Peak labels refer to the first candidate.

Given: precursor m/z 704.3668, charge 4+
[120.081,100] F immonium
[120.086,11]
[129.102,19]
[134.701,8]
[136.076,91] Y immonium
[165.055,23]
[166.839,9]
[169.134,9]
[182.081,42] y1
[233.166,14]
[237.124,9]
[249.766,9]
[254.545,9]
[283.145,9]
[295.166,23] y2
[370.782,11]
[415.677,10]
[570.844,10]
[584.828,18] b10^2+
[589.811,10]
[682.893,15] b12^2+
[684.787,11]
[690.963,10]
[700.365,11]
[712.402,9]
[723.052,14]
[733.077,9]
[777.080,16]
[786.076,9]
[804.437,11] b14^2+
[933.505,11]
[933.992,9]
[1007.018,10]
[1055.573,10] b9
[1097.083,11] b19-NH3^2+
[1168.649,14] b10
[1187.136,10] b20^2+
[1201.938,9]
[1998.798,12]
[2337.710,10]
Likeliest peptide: DAIQKHFKSLPVNEKEIMTYFIY (0.90)
Modified residues: none
Molecular formula: C132H200N30O36S
Calculated mass: 2813.4462 Da
Precursor error: -2.9 ppm
Backbone bonds with an ion: 7 of 22
Source protein: Histone deacetylase complex subunit SAP30 homolog (LOC113508515, A0A7E5X2H6)
Observed mass: 2813.438 Da
Cleavage: one end was not made by the enzyme

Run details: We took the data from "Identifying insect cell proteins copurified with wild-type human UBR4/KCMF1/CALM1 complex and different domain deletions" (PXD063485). Sample source (organism): Trichoplusia ni. The sample: strain: High Five cells; material: purified recombinant human UBR4/KCMF1/CALM1 complex with copurified insect proteins; extract: HisTrap affinity and size-exclusion purification. Proteolysis was carried out with Asp-N. Instrument = Orbitrap Exploris 480; fragmentation = HCD.